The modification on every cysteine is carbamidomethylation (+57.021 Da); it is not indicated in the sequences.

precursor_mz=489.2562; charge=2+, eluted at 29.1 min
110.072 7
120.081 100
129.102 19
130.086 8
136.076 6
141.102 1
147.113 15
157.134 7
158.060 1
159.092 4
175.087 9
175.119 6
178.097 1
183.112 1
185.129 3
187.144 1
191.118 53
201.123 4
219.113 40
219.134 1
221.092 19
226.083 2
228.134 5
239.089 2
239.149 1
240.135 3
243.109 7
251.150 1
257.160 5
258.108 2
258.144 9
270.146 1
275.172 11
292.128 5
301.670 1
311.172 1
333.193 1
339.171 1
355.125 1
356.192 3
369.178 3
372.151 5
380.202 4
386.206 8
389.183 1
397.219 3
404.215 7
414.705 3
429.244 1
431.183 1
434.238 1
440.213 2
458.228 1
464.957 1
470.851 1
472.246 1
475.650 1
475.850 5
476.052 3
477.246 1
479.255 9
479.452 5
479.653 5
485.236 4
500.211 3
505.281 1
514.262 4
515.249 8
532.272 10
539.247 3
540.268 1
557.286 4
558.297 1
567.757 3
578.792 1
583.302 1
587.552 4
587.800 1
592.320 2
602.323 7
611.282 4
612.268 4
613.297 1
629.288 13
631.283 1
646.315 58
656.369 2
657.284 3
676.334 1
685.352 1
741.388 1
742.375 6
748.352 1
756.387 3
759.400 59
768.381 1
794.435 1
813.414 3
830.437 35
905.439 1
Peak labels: y1 +K = 147.113; y2 +Q = 275.172; y3 +E = 404.215; y4 +Q = 532.272; y5 +N = 646.315; y6 +I = 759.400; y6 2+ = 380.202; y7 +A = 830.437; b2 +FA = 219.113; y1-H2O = 129.102; y1-NH3 = 130.086; y2-H2O = 257.160; y2-NH3 = 258.144; y3-H2O = 386.206; y4-H2O = 514.262; y4-NH3 = 515.249; y5-NH3 = 629.288; y6-H2O = 741.388; y6-NH3 = 742.375; y7-NH3 = 813.414; a2 = 191.118; AI-CO internal = 157.134; AI internal = 185.129; IN internal = 228.134; NQ internal = 243.109; QE internal = 258.108; INQ internal = 356.192; NQE internal = 372.151; INQE internal = 485.236; NQEQ internal = 500.211; F immonium = 120.081
Matches: {"FAINQEQK": "99%"}
Mods: none; Calculated mass: 976.4978 Da; Precursor error: +0.1 ppm; Explained intensity: 73%; From protein: Small ribosomal subunit protein mS39 (PTCD3, Q96EY7); Location: 653-660; Species: Homo sapiens; Measured neutral mass: 976.498 Da

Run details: The sample derives from Homo sapiens. Fragmentation: HCD.